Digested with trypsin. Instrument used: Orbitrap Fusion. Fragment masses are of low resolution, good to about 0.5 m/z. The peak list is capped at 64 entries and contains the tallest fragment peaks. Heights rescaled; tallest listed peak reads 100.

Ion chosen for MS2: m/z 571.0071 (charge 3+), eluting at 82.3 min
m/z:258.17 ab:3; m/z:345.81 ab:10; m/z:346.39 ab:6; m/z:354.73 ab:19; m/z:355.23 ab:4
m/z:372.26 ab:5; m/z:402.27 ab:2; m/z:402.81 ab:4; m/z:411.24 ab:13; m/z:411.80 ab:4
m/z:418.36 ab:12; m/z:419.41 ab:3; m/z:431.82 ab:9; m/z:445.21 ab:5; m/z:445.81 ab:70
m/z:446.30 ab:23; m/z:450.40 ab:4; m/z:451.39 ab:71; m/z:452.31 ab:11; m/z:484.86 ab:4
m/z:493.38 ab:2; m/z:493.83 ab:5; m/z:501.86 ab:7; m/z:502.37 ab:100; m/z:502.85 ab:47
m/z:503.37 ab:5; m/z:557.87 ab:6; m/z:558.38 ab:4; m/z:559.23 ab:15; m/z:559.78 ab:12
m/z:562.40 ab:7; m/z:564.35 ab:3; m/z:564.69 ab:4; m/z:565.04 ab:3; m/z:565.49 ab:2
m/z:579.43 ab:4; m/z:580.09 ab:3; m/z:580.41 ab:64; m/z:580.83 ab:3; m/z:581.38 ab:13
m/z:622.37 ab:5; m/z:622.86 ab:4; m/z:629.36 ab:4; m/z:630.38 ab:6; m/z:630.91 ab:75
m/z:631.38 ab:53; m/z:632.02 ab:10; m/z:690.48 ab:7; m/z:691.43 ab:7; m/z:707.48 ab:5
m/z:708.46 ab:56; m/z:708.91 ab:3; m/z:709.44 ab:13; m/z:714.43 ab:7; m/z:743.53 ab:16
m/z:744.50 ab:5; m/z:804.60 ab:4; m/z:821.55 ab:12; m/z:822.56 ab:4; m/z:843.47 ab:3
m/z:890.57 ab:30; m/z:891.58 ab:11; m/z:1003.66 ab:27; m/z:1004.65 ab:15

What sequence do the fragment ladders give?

At charge 3+, a precursor m/z of 571.0071 gives a neutral mass of 1709.999 Da.

y series, read from the C-terminus, beginning at water plus a proton (19.018):
y1 451.39: +432.37 = K(+304.21)
y2 580.41: +129.02 = E
y3 708.46: +128.05 = Q
y4 821.55: +113.09 = L/I
From the end of the y ladder to the whole peptide (MH+): 889.46 = an unread stretch

The b ions, taken from the N-terminus, build up from a proton (1.007):
b1 418.36: +417.35 = L/I with the terminal +304.21
b3 629.36: +211.00 = a gap (could be N + P, in either order)
b4 743.53: +114.17 = N
b5 890.57: +147.04 = F
b6 1003.66: +113.09 = L/I
Gap between the last b ion and the whole peptide (MH+, less water): 689.34 = an unread stretch

Putting the steps together: [+304.2071]-L<211.00>NFLQEK[+304.2071]. This is not a full sequence. Mass does not tell L from I, so L stands for either.

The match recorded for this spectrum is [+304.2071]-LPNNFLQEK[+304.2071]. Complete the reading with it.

PN accounts for the 211.00 gap (calc. 211.096).
The peptide's calculated mass is 1709.996 Da.

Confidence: 0.99
Ions assigned:
451.39 y1
580.41 y2
708.46 y3
354.73 y3^2
821.55 y4
411.24 y4^2
484.86 y5^2
418.36 b1
629.36 b3
743.53 b4
372.26 b4^2
890.57 b5
445.81 b5^2
1003.66 b6
502.37 b6^2
630.91 b8^2
562.40 y2-H2O
690.48 y3-H2O
691.43 y3-NH3
419.41 b1 13C
452.31 y1 13C
744.50 b4 13C
822.56 y4 13C
891.58 b5 13C
1004.65 b6 13C